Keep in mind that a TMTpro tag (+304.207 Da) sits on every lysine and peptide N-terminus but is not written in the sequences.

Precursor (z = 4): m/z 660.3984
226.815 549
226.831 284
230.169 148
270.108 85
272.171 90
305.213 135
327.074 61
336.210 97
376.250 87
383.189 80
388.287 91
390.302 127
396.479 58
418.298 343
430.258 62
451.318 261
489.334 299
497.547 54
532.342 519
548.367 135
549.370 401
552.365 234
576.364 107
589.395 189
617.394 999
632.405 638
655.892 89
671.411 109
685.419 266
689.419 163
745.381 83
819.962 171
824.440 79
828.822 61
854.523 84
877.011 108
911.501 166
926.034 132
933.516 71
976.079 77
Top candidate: LSFGDLKPGDLVVHTK
Assignment confidence: high, 99%
Modifications: only the fixed ones | Elemental formula: C103[13C]21H203N23[15N]6O32 | Monoisotopic mass: 2637.5676 Da | Share of listed intensity explained: 31% | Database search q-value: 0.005 | Protein match: Transcription-repair-coupling factor (mfd, Q6MGN1) | Protein's organism: Bdellovibrio bacteriovorus | Measured neutral mass: 2637.564 Da
Peaks accounted for: [(451.318, "y1"), (552.365, "y2"), (689.419, "y3"), (497.547, "y13⁴⁺"), (418.298, "b1"), (824.440, "b5"), (685.419, "b7²⁺"), (819.962, "b10²⁺"), (926.034, "b12²⁺"), (671.411, "y3-H2O"), (336.210, "y3-H2O²⁺"), (390.302, "a1"), (655.892, "precursor-H2O⁴⁺"), (270.108, "internal PGD"), (383.189, "internal PGDL"), (305.213, "intact tag")]

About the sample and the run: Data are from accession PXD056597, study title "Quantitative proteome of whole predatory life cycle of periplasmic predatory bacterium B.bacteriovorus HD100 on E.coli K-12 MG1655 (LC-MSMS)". Source species: Bdellovibrio bacteriovorus HD100. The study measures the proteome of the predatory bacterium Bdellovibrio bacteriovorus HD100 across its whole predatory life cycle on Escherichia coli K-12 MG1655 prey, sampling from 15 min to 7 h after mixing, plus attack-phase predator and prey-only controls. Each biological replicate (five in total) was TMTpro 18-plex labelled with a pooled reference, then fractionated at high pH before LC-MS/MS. Recorded for this sample: strain: HD100 and K-12 MG1655; material: cell pellet; genotype: wild type; medium: Ca/HEPES buffer. Proteolysis was carried out with trypsin. Data were collected on Orbitrap Fusion Lumos.